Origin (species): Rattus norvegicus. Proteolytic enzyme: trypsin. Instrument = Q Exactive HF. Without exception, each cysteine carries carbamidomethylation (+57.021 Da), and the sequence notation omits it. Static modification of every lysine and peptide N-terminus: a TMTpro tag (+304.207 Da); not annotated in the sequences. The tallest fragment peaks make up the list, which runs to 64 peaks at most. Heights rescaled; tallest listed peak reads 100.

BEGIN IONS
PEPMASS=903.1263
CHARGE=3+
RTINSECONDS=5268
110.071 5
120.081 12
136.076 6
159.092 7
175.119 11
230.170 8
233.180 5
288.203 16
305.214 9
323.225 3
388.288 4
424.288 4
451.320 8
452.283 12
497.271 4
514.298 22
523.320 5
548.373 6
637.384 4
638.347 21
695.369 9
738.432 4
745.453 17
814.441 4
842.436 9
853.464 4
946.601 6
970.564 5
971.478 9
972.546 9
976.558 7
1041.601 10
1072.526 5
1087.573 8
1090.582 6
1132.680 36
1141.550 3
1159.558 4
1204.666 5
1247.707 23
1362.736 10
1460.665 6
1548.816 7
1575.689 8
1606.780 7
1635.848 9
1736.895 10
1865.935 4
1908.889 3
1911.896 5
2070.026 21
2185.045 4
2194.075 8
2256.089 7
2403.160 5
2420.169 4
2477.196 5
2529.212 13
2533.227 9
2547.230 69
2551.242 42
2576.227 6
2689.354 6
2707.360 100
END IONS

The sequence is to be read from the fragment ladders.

The neutral mass calculated from the precursor m/z 903.1263 and charge 3+ is 2706.357 Da.

y series, reading in from the C-terminus, initial value water plus a proton (19.018):
y1 175.119: +156.101 = R
y2 288.203: +113.084 = L/I
y4 514.298: +226.095 = possibly E + P
y5 946.601: +432.303 = K(+304.21)
y6 1132.680: +186.079 = W
y7 1247.707: +115.027 = D
y8 1362.736: +115.029 = D
y9 1548.816: +186.080 = W
y10 1635.848: +87.032 = S
y11 1736.895: +101.047 = T
y12 1865.935: +129.040 = E
y14 2070.026: +204.091 = possibly F + G
y15 2185.045: +115.019 = D
y16 2256.089: +71.044 = A
Difference between MH+ and the last y ion: 451.28 = F with the terminal +304.21

b series, read from the N-terminus, beginning at a proton (1.007):
b1 452.283: +451.276 = F with the terminal +304.21
b2 523.320: +71.037 = A
b3 638.347: +115.027 = D
b4 695.369: +57.022 = G
b5 842.436: +147.067 = F
b6 971.478: +129.042 = E
b7 1072.526: +101.048 = T
b8 1159.558: +87.032 = S
b10 1460.665: +301.107 = possibly D + W
b11 1575.689: +115.024 = D
b13 2194.075: +618.386 = possibly K(+304.21) + W
b15 2420.169: +226.094 = possibly E + P
From the final b ion to the full peptide (MH+, water subtracted): 269.18 = possibly L/I + R

Reading, N- to C-terminus: FADGFETSWDDWK(226.094 Da)LR (unresolved stretches are given as masses). Leu and Ile weigh the same, so both are written L.

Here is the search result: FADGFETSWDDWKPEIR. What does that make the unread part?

PE weighs 226.095, for the gap of 226.094.
Its calculated mass is 2706.358 Da, and the precursor gives 2706.357.

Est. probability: 99%
Ions assigned:
120.08 → immonium F
159.09 → immonium W
175.12 → y1
288.20 → y2
305.21 → tag ion
424.29 → a1
452.28 → b1
497.27 → y4-17
514.30 → y4
523.32 → b2
638.35 → b3
695.37 → b4
814.44 → a5
842.44 → b5
946.60 → y5
971.48 → b6
1072.53 → b7
1132.68 → y6
1141.55 → b8-18
1159.56 → b8
1247.71 → y7
1362.74 → y8
1460.67 → b10
1548.82 → y9
1575.69 → b11
1635.85 → y10
1736.90 → y11
1865.94 → y12
2070.03 → y14
2185.05 → y15
2194.08 → b13
2256.09 → y16
2403.16 → b15-17
2420.17 → b15
2707.36 → p